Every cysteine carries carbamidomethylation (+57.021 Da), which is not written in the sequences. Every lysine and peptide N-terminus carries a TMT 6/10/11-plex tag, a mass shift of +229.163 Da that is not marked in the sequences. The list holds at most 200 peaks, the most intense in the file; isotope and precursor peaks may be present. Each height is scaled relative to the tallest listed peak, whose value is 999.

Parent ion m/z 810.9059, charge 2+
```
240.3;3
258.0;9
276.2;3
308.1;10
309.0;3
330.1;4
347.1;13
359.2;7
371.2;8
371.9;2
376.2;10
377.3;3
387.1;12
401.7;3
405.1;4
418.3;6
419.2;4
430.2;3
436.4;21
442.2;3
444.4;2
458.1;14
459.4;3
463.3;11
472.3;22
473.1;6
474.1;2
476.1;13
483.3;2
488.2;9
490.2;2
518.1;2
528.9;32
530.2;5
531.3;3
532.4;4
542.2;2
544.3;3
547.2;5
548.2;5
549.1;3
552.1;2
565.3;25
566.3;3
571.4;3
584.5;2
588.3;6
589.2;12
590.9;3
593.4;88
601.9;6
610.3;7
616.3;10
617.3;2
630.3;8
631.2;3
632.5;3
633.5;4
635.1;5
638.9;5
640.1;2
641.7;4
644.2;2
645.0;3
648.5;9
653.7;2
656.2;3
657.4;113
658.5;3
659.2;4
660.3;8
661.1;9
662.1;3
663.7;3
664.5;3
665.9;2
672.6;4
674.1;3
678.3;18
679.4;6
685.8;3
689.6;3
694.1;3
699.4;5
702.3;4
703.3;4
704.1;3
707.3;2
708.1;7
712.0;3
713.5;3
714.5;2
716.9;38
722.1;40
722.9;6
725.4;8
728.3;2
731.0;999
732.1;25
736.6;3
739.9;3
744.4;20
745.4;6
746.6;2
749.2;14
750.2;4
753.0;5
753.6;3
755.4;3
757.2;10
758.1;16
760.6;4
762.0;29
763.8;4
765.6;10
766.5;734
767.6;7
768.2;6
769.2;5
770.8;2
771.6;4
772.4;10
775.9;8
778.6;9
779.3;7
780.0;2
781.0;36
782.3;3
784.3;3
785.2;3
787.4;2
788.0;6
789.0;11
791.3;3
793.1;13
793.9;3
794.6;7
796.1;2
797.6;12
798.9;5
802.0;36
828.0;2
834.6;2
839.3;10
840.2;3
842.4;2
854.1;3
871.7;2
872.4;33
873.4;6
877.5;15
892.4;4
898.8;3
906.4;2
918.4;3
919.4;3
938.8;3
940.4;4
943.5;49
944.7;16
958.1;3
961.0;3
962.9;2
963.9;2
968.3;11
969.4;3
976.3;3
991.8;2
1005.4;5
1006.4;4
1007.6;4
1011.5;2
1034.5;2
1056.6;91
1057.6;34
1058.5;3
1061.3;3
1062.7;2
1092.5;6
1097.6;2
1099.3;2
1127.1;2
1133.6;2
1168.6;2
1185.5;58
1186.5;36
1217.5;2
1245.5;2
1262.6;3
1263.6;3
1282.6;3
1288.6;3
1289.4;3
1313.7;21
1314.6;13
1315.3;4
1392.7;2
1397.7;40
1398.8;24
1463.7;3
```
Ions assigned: 657.4 -> b9^2, 1056.6 -> b7, 593.4 -> b8^2, 1185.5 -> b8, 943.5 -> b6, 802.0 -> parent-H2O^2, 1186.5 -> b8+i, 1057.6 -> b7+i, 872.4 -> b5, 565.3 -> y5, 1313.7 -> b9, 744.4 -> b4, 1314.6 -> b9+i, 745.4 -> b4+i, 873.4 -> b5+i, 566.3 -> y5+i
Candidates:
1. EEQQQALEQFAA (very high)
PTMs: only the fixed ones; Monoisotopic mass: 1619.7994 Da; Mass error: -1.3 ppm; Matched intensity: 18%; Bonds covered: 6 of 11; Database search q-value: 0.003; Taxon: Homo sapiens; Termini: one end was not made by the enzyme

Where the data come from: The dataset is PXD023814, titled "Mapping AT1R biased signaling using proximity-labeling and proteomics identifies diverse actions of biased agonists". Derived from Homo sapiens. Recorded for this sample: material: cells (streptavidin-enriched proximity-labeled proteins); genotype: doxycycline-inducible AT1R-APEX overexpression; extract: biotin-streptavidin enrichment; method: TMT multiplexed labeling, Orbitrap. Proteins were digested with trypsin. Fragmentation method: CID. The fragment scans are low resolution (about ±0.5 m/z).